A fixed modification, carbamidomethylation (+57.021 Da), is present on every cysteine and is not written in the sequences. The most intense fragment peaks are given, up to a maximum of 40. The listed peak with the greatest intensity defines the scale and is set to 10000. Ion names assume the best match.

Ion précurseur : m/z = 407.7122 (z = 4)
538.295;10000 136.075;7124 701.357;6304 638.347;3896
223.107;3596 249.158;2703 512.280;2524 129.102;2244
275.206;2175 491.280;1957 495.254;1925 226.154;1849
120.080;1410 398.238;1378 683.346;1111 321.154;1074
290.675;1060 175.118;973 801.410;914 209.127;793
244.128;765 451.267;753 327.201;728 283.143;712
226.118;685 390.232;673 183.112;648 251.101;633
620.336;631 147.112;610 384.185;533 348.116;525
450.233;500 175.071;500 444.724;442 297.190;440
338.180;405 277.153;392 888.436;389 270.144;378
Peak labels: y1 at 147.112; y2 at 275.206; y3 at 390.232; y4 at 491.280; y5 at 638.347; y6 at 801.410; y7 at 888.436; y7++ at 444.724; b2 at 226.154; b3 at 327.201; b4 at 398.238; b5 at 512.280; y1-H2O at 129.102; y5-H2O at 620.336; b2-NH3 at 209.127; b5-NH3 at 495.254; int. SY-CO at 223.107; int. DK at 244.128; int. SY at 251.101; int. PTA at 270.144; int. PTAN at 384.185; imm F at 120.080; imm Y at 136.075
Best hit: KPTANLDSYFTDKK [0.99]
Calculated monoisotopic mass: 1626.8253 Da; Matched intensity: 57%; Observed mass: 1626.820 Da; Residues the ladder does not order: K1-P2, L6-D7

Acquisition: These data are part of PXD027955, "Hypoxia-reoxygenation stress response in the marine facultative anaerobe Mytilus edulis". Species of origin: Mytilus edulis. Experimental condition: material: digestive gland mitochondria; extract: phosphoprotein enrichment; treatment: hypoxia-reoxygenation (10 min anoxia, 15 min reoxygenation). The protease here was trypsin. MS instrument: Q Exactive.